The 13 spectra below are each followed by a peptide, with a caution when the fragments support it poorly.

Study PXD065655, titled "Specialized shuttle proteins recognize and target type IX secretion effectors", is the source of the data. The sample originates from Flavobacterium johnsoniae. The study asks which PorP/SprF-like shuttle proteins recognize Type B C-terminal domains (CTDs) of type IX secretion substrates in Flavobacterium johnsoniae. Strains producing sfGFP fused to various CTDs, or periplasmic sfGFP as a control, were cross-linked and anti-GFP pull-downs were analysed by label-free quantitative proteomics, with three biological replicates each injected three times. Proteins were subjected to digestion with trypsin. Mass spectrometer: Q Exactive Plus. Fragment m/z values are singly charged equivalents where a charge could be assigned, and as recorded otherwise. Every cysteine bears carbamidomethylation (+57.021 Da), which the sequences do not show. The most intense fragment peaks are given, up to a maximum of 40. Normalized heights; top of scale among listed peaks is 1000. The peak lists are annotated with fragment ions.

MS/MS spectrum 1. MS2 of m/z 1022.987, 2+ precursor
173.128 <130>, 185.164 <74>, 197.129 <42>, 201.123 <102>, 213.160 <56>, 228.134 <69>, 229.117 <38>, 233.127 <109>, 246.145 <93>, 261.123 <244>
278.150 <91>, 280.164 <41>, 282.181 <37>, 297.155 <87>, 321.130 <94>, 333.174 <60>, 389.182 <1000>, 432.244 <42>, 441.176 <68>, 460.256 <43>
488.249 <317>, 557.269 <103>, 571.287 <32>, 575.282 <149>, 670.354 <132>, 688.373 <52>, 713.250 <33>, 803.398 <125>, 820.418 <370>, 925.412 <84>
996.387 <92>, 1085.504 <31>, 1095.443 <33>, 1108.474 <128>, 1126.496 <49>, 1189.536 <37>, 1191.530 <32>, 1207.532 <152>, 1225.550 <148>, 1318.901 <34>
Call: unknown

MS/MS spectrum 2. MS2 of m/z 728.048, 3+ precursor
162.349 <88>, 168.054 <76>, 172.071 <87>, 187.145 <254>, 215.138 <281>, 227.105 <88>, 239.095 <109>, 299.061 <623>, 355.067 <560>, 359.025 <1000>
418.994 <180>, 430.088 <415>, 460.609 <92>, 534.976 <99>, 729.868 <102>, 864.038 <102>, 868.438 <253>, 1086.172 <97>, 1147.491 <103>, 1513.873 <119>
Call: none found

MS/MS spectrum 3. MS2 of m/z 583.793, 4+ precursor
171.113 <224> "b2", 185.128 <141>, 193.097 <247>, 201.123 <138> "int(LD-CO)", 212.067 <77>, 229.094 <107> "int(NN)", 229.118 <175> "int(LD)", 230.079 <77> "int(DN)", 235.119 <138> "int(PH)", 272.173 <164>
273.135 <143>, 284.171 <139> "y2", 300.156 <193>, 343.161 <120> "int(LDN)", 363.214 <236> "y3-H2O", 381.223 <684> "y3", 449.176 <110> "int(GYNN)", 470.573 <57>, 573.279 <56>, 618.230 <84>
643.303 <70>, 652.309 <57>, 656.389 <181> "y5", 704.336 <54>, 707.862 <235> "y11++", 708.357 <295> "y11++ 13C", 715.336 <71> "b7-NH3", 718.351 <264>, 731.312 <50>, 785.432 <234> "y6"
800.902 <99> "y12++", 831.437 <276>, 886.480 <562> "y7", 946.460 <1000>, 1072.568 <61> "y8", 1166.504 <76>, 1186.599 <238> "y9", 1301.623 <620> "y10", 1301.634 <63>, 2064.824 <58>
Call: GIIGYNNWLDNWTEFKPHK
Assignment confidence: confident, 99%
Mods: none | Calculated monoisotopic mass: 2331.1437 Da | Intensity explained: 60% | Order taken from the database: G1-I2, I3-N7, F15-K16, H18-K19

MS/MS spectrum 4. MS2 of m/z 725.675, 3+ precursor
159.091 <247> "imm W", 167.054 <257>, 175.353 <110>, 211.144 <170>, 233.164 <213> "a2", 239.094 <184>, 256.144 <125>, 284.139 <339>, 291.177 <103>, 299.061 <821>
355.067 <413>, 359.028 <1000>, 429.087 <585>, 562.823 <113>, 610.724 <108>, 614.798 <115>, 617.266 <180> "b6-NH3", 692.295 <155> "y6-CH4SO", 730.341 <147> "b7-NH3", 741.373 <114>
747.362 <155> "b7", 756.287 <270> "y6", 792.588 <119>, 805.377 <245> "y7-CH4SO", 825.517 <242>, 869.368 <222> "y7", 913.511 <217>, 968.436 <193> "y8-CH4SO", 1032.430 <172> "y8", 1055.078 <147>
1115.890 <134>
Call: FLSDNGILPWYIEDM[+15.9949]M[+15.9949]AK
Assignment confidence: possible, 60%

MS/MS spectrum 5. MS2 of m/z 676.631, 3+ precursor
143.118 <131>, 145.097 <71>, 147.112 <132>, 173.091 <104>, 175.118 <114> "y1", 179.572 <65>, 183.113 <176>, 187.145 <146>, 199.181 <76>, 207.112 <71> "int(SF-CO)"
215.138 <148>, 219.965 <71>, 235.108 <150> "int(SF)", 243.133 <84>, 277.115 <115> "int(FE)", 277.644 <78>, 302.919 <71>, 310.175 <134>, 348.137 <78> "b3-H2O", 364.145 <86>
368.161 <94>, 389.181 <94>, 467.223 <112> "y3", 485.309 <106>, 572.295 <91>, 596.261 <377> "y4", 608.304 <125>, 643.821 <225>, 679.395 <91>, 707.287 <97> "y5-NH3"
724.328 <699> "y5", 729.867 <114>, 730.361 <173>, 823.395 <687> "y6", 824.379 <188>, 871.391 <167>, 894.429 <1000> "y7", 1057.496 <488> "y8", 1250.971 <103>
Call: MSFESFNQYAVQEYER
Assignment confidence: probable, 90%
Mods: none | Calculated monoisotopic mass: 2026.8731 Da | Intensity explained: 56% | Order taken from the database: M1-Q8, Y14-E15

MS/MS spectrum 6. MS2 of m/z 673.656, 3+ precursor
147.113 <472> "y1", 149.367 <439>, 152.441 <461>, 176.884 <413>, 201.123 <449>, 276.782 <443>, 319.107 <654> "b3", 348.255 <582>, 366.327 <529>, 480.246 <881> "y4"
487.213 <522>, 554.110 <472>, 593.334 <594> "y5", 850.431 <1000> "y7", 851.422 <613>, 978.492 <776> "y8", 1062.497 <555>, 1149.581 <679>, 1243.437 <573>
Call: GNM[+15.9949]FYTPTIQEQIDAFK
Assignment confidence: probable, 90%
Mods: oxidation on M3 | Calculated monoisotopic mass: 2017.9455 Da | Intensity explained: 39% | Order taken from the database: G1-M3, F4-I9, E11-Q12, D14-F16

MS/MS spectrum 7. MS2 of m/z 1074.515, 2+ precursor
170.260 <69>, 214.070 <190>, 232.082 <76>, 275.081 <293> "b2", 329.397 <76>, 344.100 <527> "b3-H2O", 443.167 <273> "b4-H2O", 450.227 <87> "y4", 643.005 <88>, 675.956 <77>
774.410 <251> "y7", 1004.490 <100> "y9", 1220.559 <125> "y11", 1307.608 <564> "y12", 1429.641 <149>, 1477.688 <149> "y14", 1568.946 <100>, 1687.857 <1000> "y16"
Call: NCSVPLGISSETEPNISSTR
Assignment confidence: probable, 90%
Mods: only the fixed ones | Calculated monoisotopic mass: 2147.0165 Da | Intensity explained: 80% | Order taken from the database: N1-C2, S3-V4, P5-L6, G7-I8, S10-E11, T12-E13, P14-I16, S17-R20

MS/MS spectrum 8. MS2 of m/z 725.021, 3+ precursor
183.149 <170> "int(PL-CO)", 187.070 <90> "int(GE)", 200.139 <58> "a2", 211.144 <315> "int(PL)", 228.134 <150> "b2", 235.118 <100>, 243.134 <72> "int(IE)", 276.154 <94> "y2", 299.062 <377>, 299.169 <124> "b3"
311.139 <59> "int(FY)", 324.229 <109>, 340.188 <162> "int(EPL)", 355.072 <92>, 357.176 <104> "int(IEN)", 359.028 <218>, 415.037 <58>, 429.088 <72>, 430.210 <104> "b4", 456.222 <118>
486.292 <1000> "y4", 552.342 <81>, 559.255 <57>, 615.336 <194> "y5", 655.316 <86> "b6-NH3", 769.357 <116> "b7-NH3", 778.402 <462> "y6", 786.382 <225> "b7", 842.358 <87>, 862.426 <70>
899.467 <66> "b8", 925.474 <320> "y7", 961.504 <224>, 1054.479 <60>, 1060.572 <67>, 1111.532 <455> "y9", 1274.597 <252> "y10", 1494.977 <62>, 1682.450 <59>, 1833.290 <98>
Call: INAMIENIYGEFYEPLEK
Assignment confidence: confident, 99%
Mods: none | Calculated monoisotopic mass: 2172.0449 Da | Intensity explained: 70% | Order taken from the database: I1-N2, I5-N7, G10-E11, P15-L16, E17-K18

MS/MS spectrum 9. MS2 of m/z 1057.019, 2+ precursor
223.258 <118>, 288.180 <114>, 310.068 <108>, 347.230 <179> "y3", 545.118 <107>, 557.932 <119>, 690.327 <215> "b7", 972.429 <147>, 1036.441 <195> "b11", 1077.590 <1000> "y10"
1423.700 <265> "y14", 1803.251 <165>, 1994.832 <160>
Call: GPAGFM[+15.9949]LSSGDPSGLYNVVTK
Assignment confidence: possible, 60%

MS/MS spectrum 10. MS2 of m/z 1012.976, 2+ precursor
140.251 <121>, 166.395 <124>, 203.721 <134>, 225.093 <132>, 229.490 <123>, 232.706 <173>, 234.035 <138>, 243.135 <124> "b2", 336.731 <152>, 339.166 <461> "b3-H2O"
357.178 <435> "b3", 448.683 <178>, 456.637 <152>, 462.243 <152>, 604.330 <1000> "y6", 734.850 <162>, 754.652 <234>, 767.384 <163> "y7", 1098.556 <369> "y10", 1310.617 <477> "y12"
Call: EINVSGDPDPYAYPASTTK
Assignment confidence: probable, 90%
Mods: none | Calculated monoisotopic mass: 2023.9375 Da | Intensity explained: 61% | Order taken from the database: E1-I2, V4-D7, P8-D9, P10-A12, P14-K19

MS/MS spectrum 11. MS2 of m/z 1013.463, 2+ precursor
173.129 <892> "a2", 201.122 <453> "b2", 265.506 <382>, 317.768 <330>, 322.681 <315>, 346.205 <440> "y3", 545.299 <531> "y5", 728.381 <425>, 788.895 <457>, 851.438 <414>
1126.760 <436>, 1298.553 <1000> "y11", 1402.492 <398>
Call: SLQGDGGIDFQM[+15.9949]TDAQAQK
Assignment confidence: possible, 60%

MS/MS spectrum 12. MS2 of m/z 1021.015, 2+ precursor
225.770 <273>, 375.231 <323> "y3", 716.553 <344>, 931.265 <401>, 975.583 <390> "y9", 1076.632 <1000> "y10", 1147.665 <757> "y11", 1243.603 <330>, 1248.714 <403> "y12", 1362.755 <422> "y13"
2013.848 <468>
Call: ATTSGTCNTATSTVVTITVR
Assignment confidence: probable, 90%
Mods: only the fixed ones | Calculated monoisotopic mass: 2040.0157 Da | Intensity explained: 64% | Order taken from the database: A1-C7, S12-I17, T18-R20

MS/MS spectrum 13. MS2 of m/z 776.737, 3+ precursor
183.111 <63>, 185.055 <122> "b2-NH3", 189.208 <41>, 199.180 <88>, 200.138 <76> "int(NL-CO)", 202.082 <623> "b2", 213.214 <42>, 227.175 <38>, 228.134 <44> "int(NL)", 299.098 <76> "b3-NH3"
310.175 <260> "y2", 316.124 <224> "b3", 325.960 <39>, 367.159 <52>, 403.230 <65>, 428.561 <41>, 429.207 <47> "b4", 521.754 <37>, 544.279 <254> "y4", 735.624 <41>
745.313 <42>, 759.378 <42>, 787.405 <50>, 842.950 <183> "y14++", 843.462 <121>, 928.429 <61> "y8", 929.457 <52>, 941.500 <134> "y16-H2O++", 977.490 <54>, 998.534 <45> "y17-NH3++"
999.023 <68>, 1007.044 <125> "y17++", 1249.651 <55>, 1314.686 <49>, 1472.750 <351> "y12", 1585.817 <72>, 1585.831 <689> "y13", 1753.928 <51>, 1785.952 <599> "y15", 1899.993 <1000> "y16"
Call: SNNLNTVIFQIRPTADAYYK
Assignment confidence: confident, 99%
Mods: none | Calculated monoisotopic mass: 2327.1910 Da | Intensity explained: 80% | Order taken from the database: S1-N2, F9-R12, P13-D16, A17-Y18, Y19-K20